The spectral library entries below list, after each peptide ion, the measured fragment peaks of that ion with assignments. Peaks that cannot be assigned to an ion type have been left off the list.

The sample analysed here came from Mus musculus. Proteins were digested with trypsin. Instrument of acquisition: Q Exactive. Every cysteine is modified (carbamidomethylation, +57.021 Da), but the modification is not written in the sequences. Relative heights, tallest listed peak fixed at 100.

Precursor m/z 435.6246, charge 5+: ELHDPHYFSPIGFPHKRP
102.056 = 16 <a1>
110.072 = 11 <immonium H>
120.081 = 29 <immonium F>
136.076 = 13 <immonium Y>
215.138 = 4 <a2>
235.118 = 12 <int. PH>
253.093 = 4 <int. HD>
269.166 = 13 <y4^2+>
356.165 = 3 <b6-18^2+>
365.169 = 2 <b6^2+>
400.266 = 8 <y3>
446.698 = 6 <b7^2+>
477.205 = 10 <b4-18>
495.219 = 11 <b4>
520.236 = 6 <b8^2+>
524.807 = 4 <y9^2+>
528.278 = 9 <y13^3+>
537.323 = 8 <y4>
634.379 = 100 <y5>
838.467 = 67 <y7>
951.548 = 17 <y8>
1048.601 = 5 <y9>
1108.486 = 27 <b9-18>
1126.494 = 41 <b9>
Probability correct: 99%